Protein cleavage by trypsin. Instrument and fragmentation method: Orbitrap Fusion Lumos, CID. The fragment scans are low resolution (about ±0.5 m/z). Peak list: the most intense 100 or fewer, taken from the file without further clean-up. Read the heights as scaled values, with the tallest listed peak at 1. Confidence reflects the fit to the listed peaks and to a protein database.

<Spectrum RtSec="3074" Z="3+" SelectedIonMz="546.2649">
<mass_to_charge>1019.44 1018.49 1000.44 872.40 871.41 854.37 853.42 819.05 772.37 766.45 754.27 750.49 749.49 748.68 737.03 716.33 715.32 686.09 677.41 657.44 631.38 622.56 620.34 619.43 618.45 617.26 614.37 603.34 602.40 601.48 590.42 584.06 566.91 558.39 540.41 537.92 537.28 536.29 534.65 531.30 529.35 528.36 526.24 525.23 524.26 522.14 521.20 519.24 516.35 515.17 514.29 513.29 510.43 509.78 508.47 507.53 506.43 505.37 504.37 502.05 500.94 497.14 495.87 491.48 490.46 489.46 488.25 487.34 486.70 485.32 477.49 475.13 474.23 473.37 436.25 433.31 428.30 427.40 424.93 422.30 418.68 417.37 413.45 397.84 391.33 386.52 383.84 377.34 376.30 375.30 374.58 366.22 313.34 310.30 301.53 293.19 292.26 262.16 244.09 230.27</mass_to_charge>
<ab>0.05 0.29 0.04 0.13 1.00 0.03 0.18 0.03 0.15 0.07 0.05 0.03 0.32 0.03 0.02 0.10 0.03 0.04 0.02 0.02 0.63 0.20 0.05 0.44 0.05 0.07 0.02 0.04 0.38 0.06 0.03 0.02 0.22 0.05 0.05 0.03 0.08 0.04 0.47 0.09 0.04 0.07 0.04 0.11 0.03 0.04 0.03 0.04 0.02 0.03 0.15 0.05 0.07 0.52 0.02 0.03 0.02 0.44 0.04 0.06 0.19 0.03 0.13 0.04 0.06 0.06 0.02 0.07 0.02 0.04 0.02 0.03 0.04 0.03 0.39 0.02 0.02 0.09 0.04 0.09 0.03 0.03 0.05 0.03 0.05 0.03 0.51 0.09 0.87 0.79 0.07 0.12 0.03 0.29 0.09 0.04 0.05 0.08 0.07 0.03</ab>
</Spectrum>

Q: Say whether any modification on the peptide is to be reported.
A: Yes - a TMT 6/10/11-plex tag on K11.

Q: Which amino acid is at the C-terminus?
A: The residue is lysine (K).

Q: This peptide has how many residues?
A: Residue count: 11.

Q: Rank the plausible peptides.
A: EHFQDDVFNEK(tmt) [99%]

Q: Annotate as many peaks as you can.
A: [(310.30, "y3^2+"), (376.30, "y1"), (377.34, "y1 13C"), (383.84, "y4^2+"), (427.40, "b7-H2O^2+"), (433.31, "y5^2+"), (436.25, "b7^2+"), (487.34, "y2-H2O"), (488.25, "y2-H2O 13C"), (500.94, "b8-H2O^2+"), (505.37, "y2"), (506.43, "y2 13C"), (509.78, "b8^2+"), (514.29, "a4"), (524.26, "b4-H2O"), (525.23, "b4-NH3"), (526.24, "b4-NH3 13C"), (566.91, "b9^2+"), (602.40, "y3-NH3"), (619.43, "y3"), (620.34, "y3 13C"), (622.56, "b10-H2O^2+"), (631.38, "b10^2+"), (749.49, "y4-NH3"), (750.49, "y4-NH3 13C"), (766.45, "y4"), (772.37, "b6"), (853.42, "b7-H2O"), (871.41, "b7"), (872.40, "b7 13C"), (1018.49, "b8"), (1019.44, "b8 13C")]